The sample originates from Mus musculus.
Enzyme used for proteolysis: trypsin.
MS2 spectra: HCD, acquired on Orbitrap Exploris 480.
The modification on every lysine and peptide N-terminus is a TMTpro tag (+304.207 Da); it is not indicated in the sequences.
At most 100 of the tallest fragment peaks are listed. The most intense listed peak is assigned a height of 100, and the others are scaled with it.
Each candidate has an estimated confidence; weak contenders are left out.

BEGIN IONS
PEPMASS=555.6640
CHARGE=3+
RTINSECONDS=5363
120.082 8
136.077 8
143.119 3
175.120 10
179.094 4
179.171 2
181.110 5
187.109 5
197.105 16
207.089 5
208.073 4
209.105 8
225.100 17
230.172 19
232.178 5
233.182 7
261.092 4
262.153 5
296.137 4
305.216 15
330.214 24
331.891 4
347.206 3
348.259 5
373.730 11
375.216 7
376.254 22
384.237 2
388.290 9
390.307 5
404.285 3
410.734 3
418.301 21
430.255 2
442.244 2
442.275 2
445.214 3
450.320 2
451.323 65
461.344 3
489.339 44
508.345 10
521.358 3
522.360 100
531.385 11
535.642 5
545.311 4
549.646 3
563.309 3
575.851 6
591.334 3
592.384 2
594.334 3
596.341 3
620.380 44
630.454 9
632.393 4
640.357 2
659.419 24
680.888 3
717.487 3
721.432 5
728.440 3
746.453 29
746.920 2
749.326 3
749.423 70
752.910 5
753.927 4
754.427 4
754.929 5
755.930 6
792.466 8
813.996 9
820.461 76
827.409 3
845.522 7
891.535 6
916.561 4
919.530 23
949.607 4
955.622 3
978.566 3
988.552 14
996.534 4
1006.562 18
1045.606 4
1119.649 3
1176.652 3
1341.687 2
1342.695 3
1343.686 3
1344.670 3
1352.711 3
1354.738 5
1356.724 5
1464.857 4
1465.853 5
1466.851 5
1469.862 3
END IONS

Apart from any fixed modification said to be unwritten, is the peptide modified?
No, none.

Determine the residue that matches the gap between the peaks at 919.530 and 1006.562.
The spacing of 87.032 matches serine (S), whose residue mass is 87.032.

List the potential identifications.
ALMEAVSHAK
Estimated probability: 99%
Not ruled out: -

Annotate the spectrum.
181.110 is HA-CO internal, 187.109 is VS internal, 197.105 is SH-CO internal, 207.089 is SH-H2O internal, 209.105 is HA internal, 225.100 is SH internal, 261.092 is ME internal, 296.137 is SHA internal, 305.216 is tag ion, 330.214 is y3^2, 348.259 is a1, 373.730 is y4^2, 376.254 is b1, 445.214 is LMEA internal, 451.323 is y1, 461.344 is a2, 489.339 is b2, 522.360 is y2, 563.309 is b8-H2O^2, 592.384 is a3, 620.380 is b3, 659.419 is y3, 721.432 is a4, 728.440 is y4-H2O, 746.453 is y4, 749.423 is b4, 792.466 is a5, 820.461 is b5, 845.522 is y5, 891.535 is a6, 916.561 is y6, 919.530 is b6, 978.566 is a7, 988.552 is b7-H2O, 1006.562 is b7, 1045.606 is y7, 1176.652 is y8

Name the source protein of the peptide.
Brefeldin A-inhibited guanine nucleotide-exchange protein 2 (Arfgef2, A2A5R2), residues 876 to 885.

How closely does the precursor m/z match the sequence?
Theory gives m/z 555.6598; the error is then +7.5 ppm.